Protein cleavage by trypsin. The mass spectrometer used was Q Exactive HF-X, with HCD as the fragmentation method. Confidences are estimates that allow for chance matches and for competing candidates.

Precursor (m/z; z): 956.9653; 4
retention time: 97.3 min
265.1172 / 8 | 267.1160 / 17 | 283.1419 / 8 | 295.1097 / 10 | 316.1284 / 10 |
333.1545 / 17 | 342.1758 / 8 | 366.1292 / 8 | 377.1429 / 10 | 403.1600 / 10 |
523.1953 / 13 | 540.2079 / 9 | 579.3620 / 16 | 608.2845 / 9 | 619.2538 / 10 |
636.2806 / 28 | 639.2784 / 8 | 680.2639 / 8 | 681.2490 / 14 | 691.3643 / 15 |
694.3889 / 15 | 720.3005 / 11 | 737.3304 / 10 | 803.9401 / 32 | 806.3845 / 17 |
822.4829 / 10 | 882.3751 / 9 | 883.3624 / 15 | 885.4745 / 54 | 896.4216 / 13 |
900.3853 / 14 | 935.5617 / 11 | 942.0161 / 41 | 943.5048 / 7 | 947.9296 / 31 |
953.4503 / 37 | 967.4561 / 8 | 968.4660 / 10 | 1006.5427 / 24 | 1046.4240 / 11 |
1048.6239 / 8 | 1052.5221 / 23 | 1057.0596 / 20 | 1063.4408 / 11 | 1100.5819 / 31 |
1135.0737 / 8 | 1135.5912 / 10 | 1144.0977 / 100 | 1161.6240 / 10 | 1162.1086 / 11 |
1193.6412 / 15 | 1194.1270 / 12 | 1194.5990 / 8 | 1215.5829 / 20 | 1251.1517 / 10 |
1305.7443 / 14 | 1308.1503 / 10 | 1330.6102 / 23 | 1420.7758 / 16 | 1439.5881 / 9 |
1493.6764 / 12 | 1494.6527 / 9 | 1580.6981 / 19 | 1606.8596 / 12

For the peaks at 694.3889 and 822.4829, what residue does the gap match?
The spacing comes out at 128.0940. That corresponds to lysine (K), residue mass 128.0950.

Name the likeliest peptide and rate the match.
YMNNITYYFDNVSSTELYSVDQELLKDYIKR
Estimated confidence: near certain
Competing matches: none found

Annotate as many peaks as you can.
{"TY internal": 265.1172, "a2": 267.1160, "b2": 295.1097, "NNI internal": 342.1758, "FDN internal": 377.1429, "b4": 523.1953, "YFDN internal": 540.2079, "y4": 579.3620, "a5": 608.2845, "b5-NH3": 619.2538, "b5": 636.2806, "y5": 694.3889, "b6-NH3": 720.3005, "b6": 737.3304, "y13++": 803.9401, "y6": 822.4829, "b7-H2O": 882.3751, "b7-NH3": 883.3624, "y14++": 885.4745, "b7": 900.3853, "y7": 935.5617, "y15++": 942.0161, "y16++": 1006.5427, "b8-NH3": 1046.4240, "y17++": 1057.0596, "b8": 1063.4408, "y18++": 1100.5819, "y19-H2O++": 1135.0737, "y19-NH3++": 1135.5912, "y19++": 1144.0977, "y20++": 1193.6412, "y10": 1305.7443, "y22++": 1308.1503, "y11": 1420.7758, "b11": 1439.5881, "y13": 1606.8596}

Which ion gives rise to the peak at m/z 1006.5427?
You are looking at y16++ at m/z 1006.5427, which corresponds to the last 16 residues (ELYSVDQELLKDYIKR), charge 2+.

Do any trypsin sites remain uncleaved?
2 skipped, after K26 and K30.

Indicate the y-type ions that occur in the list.
y4, y5, y6, y7, y10, y11, y13, y14, y15, y16, y17, y18, y19, y20 and y22.

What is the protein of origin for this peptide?
La-related protein 1 (LARP1, Q6PKG0), residues 379 to 409.